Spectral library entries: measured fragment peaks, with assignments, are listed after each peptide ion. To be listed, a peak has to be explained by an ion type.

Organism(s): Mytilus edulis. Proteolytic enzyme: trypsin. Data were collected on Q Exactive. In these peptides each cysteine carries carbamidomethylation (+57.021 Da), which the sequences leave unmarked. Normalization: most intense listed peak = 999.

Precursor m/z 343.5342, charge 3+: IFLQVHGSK
(72.08,38) (imm(V))
(84.04,32) (imm(Q-NH3))
(84.08,77) (imm(K-NH3))
(86.10,999) (imm(L/I))
(101.07,46) (imm(Q))
(110.07,112) (imm(H))
(120.08,719) (imm(F))
(129.10,79) (y1-H2O)
(130.09,49) (y1-NH3)
(147.11,55) (y1)
(195.09,43) (int. HG)
(233.16,217) (a2)
(237.13,36) (int. VH)
(242.15,55) (int. LQ)
(255.15,29) (y5-H2O++)
(261.16,33) (b2)
(291.17,87) (y3)
(319.17,22) (y6-H2O++)
(319.67,34) (y6-NH3++)
(365.19,23) (int. QVH)
(384.72,27) (y7++)
(410.21,32) (y4-H2O)
(428.22,138) (y4)
(527.29,101) (y5)
(637.34,46) (y6-H2O)
(638.33,99) (y6-NH3)
(655.35,99) (y6)
(768.44,45) (y7)
Confidence in the match: very high

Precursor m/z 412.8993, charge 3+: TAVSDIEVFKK
(86.10,999) (imm(L/I))
(102.05,174) (imm(E))
(120.08,933) (imm(F))
(129.10,487) (y1-H2O)
(130.09,163) (y1-NH3)
(143.12,663) (int. AV-CO)
(145.10,627) (a2)
(147.11,195) (y1)
(171.11,74) (int. AV)
(173.09,270) (b2)
(275.21,146) (y2)
(276.17,185) (int. FK)
(422.27,163) (y3)
(445.19,55) (int. SDIE)
(521.34,74) (y4)
(650.39,199) (y5)
(965.52,268) (y8)
Confidence in the match: very high

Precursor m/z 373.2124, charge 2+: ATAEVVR
(72.08,671) (imm(V))
(74.06,270) (imm(T))
(84.04,169) (imm(E-H2O))
(102.05,128) (imm(E))
(145.10,642) (a2)
(155.08,306) (b2-H2O)
(173.09,355) (b2)
(175.12,518) (y1)
(226.12,117) (b3-H2O)
(257.16,137) (y2-NH3)
(274.19,136) (y2)
(300.15,94) (int. AEV)
(502.30,520) (y4)
(573.33,999) (y5)
(674.38,115) (y6)
Confidence in the match: very high

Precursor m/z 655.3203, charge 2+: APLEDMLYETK
(102.05,269) (imm(E))
(129.10,650) (y1-H2O)
(130.09,310) (y1-NH3)
(136.08,681) (imm(Y))
(141.10,964) (a2)
(147.11,429) (y1)
(169.10,999) (b2)
(183.15,852) (int. PL-CO)
(211.14,322) (int. PL)
(215.14,398) (int. LE-CO)
(230.15,142) (y2-H2O)
(243.13,208) (int. LE)
(248.16,684) (y2)
(340.19,241) (int. PLE)
(358.16,192) (int. LED)
(359.19,262) (y3-H2O)
(360.16,136) (int. DML)
(376.12,145) (int. EDM)
(377.20,251) (y3)
(455.21,257) (int. PLED)
(489.20,175) (int. LEDM)
(540.27,496) (y4)
(619.80,456) (y10++)
(653.35,257) (y5)
(784.38,271) (y6)
(899.41,563) (y7)
(1010.45,214) (y8-H2O)
(1028.46,930) (y8)
(1141.54,765) (y9)
Confidence in the match: very high